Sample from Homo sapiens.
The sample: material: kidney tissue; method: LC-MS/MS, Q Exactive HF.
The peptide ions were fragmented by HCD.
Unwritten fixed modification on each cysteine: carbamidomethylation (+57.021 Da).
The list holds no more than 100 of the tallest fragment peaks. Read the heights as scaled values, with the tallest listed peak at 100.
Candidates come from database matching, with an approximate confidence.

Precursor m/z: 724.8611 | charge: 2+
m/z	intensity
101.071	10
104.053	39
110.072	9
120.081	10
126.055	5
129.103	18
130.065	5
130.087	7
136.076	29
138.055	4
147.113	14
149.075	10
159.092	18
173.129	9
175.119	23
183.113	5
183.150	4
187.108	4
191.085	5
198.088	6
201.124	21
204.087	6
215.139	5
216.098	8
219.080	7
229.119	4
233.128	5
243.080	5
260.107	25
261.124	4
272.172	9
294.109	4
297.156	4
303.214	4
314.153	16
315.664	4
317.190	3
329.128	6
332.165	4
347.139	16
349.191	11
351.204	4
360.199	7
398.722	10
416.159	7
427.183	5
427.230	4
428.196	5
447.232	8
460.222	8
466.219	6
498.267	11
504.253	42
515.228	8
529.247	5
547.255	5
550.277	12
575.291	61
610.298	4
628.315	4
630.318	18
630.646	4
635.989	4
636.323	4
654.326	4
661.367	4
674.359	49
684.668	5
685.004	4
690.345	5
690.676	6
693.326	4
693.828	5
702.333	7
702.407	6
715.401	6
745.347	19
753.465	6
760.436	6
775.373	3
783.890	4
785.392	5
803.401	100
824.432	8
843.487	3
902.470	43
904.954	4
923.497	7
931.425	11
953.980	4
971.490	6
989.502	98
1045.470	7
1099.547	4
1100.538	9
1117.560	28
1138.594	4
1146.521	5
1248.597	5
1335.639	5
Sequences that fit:
* LSMQSVEVAGSGGAR (99%)
Monoisotopic mass: 1447.7089 Da; Share of listed intensity explained: 63%; From protein: Long-chain-fatty-acid--CoA ligase 1 (ACSL1, P33121); Location: 57-71; Taxon: Homo sapiens; Precursor neutral mass: 1447.708 Da; Residues whose order the peaks leave open: G12-A14
Matched peaks: 175.12 [y1]; 360.20 [y4]; 447.23 [y5]; 504.25 [y6]; 575.29 [y7]; 674.36 [y8]; 803.40 [y9]; 902.47 [y10]; 989.50 [y11]; 1117.56 [y12]; 1248.60 [y13]; 1335.64 [y14]; 201.12 [b2]; 332.17 [b3]; 460.22 [b4]; 547.26 [b5]; 775.37 [b7]; 785.39 [y9-H2O]; 971.49 [y11-H2O]; 1099.55 [y12-H2O]; 1100.54 [y12-NH3]; 550.28 [y12-H2O^2+]; 183.11 [b2-H2O]; 314.15 [b3-H2O]; 529.25 [b5-H2O]; 628.32 [b6-H2O]; 173.13 [a2]; 187.11 [int. SV]; 191.09 [int. SM-CO]; 198.09 [int. QS-H2O]; 216.10 [int. QS]; 219.08 [int. SM]; 229.12 [int. VE]; 260.11 [int. MQ]; 329.13 [int. SMQ-H2O]; 347.14 [int. SMQ]; 101.07 [Imm-Q]; 104.05 [Imm-M]